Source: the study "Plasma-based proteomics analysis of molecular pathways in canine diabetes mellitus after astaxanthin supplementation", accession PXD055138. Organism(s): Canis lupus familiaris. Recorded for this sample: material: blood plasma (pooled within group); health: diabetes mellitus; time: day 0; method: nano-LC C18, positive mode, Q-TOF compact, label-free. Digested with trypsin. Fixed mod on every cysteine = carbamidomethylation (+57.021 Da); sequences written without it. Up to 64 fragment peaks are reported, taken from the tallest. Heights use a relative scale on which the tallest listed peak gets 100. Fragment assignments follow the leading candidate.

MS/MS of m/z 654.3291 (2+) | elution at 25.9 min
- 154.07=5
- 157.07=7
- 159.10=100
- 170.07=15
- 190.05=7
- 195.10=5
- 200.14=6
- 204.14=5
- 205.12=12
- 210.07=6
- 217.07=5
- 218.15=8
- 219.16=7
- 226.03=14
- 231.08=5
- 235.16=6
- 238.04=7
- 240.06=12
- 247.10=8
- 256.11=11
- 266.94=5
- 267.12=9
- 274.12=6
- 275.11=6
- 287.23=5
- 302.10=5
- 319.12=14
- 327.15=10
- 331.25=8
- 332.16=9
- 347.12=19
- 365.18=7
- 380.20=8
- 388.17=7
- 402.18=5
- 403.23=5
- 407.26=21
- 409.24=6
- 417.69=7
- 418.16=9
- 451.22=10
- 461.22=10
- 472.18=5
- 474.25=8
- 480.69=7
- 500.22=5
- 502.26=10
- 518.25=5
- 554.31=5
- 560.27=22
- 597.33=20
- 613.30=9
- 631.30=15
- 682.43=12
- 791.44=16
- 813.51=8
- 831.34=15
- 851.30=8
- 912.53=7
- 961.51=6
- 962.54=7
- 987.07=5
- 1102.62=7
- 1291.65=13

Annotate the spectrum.
y2 +AK 218.15 | y5 +HEI 597.33 | y7 +GH 791.44 | y9 +AV 961.51 | b2 +WC 347.12 | b3 +A 418.16 | y2-H2O 200.14 | a1 159.10 | a2 319.12 | internal-GHH 332.16 | internal-HEI 380.20 | internal-CAVG 388.17

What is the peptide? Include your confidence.
WCAVGHHEIAK (0.99)

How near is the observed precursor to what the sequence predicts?
Computed m/z 654.3193, giving +15.0 ppm error.

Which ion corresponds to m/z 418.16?
Ion: b3. m/z: 418.16. Corresponds to the first 3 residues (WCA), charge 1+.